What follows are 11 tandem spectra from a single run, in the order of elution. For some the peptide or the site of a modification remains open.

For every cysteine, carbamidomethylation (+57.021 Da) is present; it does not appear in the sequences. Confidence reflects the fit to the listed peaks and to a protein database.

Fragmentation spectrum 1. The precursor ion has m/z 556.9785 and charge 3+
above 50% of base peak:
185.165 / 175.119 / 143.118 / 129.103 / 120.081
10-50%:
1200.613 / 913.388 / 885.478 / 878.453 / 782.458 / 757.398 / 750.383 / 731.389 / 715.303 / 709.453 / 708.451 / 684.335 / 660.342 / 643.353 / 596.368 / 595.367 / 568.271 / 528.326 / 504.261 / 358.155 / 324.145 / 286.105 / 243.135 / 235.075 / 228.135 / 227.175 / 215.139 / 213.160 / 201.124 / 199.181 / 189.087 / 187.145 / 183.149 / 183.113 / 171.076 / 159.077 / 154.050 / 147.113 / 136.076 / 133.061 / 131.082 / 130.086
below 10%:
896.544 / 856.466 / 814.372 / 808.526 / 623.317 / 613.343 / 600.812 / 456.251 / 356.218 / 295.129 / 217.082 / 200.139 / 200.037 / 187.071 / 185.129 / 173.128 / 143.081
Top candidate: GLGLKPENLEKDLDK (confidence 50%)
Peak identities:
  147.113 y(1)
  1200.613 y(10)
  600.812 y(10) 2+
  228.135 b(3)
  129.103 y(1)-H2O
  130.086 y(1)-NH3
  143.118 a(2)
  200.139 a(3)

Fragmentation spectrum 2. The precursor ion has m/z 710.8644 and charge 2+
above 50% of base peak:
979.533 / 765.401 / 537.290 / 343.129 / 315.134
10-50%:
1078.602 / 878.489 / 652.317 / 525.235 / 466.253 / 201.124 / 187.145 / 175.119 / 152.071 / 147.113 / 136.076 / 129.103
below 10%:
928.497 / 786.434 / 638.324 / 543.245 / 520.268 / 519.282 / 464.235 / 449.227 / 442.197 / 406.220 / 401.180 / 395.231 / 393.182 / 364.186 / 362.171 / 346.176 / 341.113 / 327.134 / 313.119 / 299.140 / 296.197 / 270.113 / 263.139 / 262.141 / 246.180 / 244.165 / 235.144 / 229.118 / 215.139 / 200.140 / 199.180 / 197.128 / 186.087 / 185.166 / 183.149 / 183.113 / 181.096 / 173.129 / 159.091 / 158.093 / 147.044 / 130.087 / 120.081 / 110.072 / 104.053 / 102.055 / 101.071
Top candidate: none found

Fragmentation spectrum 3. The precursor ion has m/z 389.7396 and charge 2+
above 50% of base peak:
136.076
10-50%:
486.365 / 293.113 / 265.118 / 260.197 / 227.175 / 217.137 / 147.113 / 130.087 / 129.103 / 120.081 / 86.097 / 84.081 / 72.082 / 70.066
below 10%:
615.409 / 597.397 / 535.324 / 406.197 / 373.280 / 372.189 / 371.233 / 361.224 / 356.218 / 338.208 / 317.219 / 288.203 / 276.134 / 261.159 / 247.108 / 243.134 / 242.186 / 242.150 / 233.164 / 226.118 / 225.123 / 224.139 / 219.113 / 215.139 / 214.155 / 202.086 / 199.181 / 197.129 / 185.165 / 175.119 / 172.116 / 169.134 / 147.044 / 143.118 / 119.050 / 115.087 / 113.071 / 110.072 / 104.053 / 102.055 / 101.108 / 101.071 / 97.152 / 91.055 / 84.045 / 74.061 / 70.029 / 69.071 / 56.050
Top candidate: no reliable match

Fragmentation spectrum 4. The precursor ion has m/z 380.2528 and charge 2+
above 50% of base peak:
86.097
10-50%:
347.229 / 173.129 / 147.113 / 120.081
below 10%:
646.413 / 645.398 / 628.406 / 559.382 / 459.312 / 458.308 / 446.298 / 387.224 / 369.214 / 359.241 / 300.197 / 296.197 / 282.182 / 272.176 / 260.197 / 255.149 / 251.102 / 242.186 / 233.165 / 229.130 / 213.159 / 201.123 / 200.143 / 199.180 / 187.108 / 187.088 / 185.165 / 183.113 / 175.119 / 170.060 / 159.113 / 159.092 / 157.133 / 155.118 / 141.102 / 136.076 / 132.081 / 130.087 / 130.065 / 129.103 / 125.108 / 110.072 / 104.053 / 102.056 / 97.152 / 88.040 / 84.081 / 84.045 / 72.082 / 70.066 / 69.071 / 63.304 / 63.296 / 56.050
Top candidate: LSLVSLK (confidence 95%)
Peak identities:
  147.113 y(1)
  260.197 y(2)
  347.229 y(3)
  446.298 y(4)
  559.382 y(5)
  646.413 y(6)
  201.123 b(2)
  129.103 y(1)-H2O
  130.087 y(1)-NH3
  242.186 y(2)-H2O
  628.406 y(6)-H2O
  183.113 b(2)-H2O
  296.197 b(3)-H2O
  173.129 a(2)
  159.113 internal VS-CO
  185.165 internal LV-CO
  187.108 internal VS
  213.159 internal LV
  387.224 internal SLVS
  72.082 imm(V)
  84.081 imm(K-NH3)
  86.097 imm(L/I)

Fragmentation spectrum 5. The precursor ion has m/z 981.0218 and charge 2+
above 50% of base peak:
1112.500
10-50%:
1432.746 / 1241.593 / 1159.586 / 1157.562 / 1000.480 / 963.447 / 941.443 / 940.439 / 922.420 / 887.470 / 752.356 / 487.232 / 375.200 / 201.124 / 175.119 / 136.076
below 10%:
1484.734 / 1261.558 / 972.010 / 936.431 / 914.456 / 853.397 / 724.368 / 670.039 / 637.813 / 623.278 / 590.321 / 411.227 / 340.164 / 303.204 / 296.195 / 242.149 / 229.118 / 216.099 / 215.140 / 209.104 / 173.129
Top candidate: no confident match

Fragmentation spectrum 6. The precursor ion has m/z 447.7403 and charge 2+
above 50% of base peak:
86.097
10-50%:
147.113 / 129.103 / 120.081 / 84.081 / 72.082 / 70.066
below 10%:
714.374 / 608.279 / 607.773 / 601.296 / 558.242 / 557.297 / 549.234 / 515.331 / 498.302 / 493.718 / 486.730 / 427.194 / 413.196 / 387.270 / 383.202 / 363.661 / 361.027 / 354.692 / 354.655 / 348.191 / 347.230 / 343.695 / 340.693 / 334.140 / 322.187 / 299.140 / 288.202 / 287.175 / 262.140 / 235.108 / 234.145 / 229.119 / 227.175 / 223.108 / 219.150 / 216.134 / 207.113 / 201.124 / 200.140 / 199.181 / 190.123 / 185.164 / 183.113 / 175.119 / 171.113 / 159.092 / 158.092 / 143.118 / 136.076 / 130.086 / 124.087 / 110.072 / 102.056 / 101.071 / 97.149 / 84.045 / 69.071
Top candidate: no reliable match

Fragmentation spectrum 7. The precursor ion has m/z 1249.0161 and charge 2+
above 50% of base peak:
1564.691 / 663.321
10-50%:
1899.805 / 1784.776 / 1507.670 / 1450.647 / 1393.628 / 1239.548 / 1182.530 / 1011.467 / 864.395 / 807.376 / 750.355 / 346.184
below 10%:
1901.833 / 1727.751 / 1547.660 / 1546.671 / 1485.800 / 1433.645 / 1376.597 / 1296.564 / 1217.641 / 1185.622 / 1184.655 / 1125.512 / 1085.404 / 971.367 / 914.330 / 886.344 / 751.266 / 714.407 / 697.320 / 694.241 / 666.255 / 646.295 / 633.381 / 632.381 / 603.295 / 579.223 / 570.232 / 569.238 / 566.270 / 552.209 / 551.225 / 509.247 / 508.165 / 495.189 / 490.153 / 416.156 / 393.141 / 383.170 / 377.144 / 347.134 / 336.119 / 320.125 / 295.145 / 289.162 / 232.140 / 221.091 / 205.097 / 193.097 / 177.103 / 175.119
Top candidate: not identified

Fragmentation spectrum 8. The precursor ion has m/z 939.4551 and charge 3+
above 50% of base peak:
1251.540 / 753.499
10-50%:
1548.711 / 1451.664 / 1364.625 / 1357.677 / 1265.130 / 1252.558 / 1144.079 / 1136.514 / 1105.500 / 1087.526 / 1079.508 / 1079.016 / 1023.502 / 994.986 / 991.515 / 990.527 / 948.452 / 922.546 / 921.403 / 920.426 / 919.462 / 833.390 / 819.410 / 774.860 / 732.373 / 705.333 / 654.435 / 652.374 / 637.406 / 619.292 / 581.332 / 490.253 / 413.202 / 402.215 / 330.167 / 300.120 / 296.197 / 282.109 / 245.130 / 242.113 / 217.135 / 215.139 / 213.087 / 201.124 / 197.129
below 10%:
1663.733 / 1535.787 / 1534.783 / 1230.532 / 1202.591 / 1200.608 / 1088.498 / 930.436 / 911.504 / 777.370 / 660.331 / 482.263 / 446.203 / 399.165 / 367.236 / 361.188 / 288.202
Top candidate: not identified

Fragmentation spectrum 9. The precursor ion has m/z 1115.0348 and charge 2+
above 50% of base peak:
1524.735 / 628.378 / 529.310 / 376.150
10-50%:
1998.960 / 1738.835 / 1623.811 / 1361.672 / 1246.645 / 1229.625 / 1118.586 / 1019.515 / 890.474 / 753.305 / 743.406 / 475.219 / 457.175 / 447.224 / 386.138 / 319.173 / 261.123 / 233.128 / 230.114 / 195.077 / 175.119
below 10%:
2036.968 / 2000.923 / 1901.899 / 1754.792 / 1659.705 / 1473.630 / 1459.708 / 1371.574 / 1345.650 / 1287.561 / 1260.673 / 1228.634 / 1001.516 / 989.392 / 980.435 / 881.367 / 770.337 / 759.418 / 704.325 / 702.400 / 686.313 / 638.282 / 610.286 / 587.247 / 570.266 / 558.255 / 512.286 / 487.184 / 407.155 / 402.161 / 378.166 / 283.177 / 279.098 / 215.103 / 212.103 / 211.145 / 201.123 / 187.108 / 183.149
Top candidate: no confident match
Part of the spectrum fits: TQPYDVYDQVEFDVPIGSR, 2+, precursor 1114.53. Ions: y(1) 175.119, b(2) 230.114, y(3) 319.173, y(5) 529.310, y(6) 628.378, b(6) 704.325, y(7) 743.406, y(8) 890.474, y(9) 1019.515, y(10) 1118.586, y(11) 1246.645, y(12) 1361.672, y(13) 1524.735, y(14) 1623.811, y(15) 1738.835, y(16) 1901.899

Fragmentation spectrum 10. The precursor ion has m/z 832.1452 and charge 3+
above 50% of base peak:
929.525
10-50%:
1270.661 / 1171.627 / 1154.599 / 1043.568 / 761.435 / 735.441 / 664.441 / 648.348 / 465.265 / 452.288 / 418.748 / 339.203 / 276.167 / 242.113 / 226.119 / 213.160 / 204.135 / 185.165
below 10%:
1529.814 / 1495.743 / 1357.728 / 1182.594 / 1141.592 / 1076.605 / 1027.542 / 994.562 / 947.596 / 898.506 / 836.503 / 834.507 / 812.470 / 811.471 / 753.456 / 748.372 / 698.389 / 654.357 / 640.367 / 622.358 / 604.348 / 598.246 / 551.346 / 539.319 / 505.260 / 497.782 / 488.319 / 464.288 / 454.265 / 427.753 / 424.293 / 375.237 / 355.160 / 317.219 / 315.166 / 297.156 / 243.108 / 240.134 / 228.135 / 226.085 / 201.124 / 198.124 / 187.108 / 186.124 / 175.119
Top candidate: VLPQLISTITASVQNPALCLVTR (confidence 99%)
Peak identities:
  175.119 y(1)
  276.167 y(2)
  375.237 y(3)
  488.319 y(4)
  648.348 y(5)
  761.435 y(6)
  929.525 y(8)
  465.265 y(8) 2+
  1043.568 y(9)
  1171.627 y(10)
  1357.728 y(12)
  1529.814 y(14)
  213.160 b(2)
  664.441 b(6)
  1154.599 y(10)-NH3
  834.507 b(8)-H2O
  947.596 b(9)-H2O
  185.165 a(2)
  187.108 internal SV
  198.124 internal PQ-CO
  201.124 internal IS
  226.119 internal PQ
  228.135 internal VQ
  243.108 internal QN
  297.156 internal SVQ-H2O
  315.166 internal SVQ
  339.203 internal LPQ
  452.288 internal LPQL
  539.319 internal PQLIS
  640.367 internal PQLIST

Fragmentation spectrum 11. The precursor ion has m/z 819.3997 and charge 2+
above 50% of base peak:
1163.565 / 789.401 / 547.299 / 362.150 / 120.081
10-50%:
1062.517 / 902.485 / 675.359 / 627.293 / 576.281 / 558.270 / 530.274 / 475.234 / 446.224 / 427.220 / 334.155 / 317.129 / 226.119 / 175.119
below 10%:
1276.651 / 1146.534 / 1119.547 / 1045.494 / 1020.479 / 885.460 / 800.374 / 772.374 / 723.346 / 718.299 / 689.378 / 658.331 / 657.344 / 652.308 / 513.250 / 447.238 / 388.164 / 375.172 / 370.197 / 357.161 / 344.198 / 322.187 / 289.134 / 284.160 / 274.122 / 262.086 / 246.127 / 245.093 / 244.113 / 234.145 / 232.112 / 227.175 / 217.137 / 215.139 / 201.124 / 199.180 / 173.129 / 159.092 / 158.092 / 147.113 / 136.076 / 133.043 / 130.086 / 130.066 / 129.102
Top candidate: unknown

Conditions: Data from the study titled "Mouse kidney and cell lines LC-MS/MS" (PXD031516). Derived from Mus musculus. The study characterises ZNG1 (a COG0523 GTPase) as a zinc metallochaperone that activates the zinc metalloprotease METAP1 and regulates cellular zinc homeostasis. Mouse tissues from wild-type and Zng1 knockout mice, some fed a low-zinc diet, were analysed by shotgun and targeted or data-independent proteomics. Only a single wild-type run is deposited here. The digesting enzyme was trypsin. Fragmented by HCD.